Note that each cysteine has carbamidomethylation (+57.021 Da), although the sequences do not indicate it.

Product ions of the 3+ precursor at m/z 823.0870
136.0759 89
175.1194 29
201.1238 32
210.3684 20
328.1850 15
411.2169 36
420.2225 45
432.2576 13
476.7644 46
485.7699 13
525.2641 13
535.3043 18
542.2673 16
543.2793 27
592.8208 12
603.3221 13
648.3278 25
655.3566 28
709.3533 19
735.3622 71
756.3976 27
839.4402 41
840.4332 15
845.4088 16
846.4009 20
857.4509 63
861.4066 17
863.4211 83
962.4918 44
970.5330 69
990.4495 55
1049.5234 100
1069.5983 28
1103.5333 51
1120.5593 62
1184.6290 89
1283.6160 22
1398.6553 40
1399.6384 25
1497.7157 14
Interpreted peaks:
mz,ion
136.0759,Y immonium
175.1194,y(1)
328.1850,b(5)++
420.2225,b(7)-H2O++
432.2576,y(3)
476.7644,b(8)-H2O++
485.7699,b(8)++
525.2641,y(9)++
535.3043,b(9)++
542.2673,b(4)
592.8208,b(10)++
648.3278,y(5)
655.3566,b(5)
735.3622,y(6)
756.3976,b(6)
839.4402,b(7)-H2O
840.4332,b(7)-NH3
845.4088,y(7)-H2O
846.4009,y(7)-NH3
857.4509,b(7)
863.4211,y(7)
962.4918,y(8)
970.5330,b(8)
1049.5234,y(9)
1069.5983,b(9)
1103.5333,y(10)-NH3
1120.5593,y(10)
1184.6290,b(10)
1283.6160,y(11)
1398.6553,y(12)
1497.7157,y(13)
Candidate peptides:
1. RQEQLTTIVDYASVQSSEKER - 0.99
Chemical formula: C103H171N31O39 | Monoisotopic mass: 2466.2350 Da | Error: +1.7 ppm | Bond coverage: 15 of 20 | Observed mass: 2466.239 Da | Order taken from the database: R1-Q4, S17-E18, K19-E20

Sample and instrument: The sample is from Clostridioides difficile 630. Recorded for this sample: strain: 630; material: spores; extract: total spore proteins, urea 8 M. Protease for the digest: trypsin. MS/MS on Q Exactive HF, fragmentation by HCD.